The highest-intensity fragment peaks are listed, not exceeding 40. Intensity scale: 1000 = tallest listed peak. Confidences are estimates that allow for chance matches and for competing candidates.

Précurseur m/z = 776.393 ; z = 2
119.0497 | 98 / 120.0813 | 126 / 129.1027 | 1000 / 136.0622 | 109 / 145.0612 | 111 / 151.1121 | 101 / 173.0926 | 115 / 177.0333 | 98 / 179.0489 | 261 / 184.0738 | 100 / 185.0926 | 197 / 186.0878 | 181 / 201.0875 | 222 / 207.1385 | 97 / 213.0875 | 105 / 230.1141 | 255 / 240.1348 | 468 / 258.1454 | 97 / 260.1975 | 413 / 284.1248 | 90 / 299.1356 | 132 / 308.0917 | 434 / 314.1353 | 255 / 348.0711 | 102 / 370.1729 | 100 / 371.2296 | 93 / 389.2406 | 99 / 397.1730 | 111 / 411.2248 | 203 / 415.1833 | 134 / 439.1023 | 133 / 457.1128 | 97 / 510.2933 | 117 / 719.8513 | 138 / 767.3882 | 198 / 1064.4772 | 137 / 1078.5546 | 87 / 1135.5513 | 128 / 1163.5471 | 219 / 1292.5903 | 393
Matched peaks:
  260.20 y2 +KI
  389.24 y3 +E
  201.09 b2 +EA
  1064.48 b10
  1163.55 b11 +V
  1292.59 b12 +E
  371.23 y3-H2O
  173.09 a2
  1135.55 a11
  767.39 p-H2O²⁺
  120.08 imm(F)
Suggested sequence: EASSTGRNFNVEKI
P(correct): 90%
Bond coverage: 4 of 13
Precursor neutral mass: 1550.771 Da
Order not fixed by the main ion series: E1-A2, S3-N10, K13-I14

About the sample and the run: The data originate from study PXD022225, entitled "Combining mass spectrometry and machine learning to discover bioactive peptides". The sample comes from Mus musculus. Recorded for this sample: material: liver; strain: C57BL/KS; genotype: Lepr db/+; health: lean control; time: age 15 weeks. Take into account that no protease digestion was applied to these peptides. Precursor fragmentation: HCD.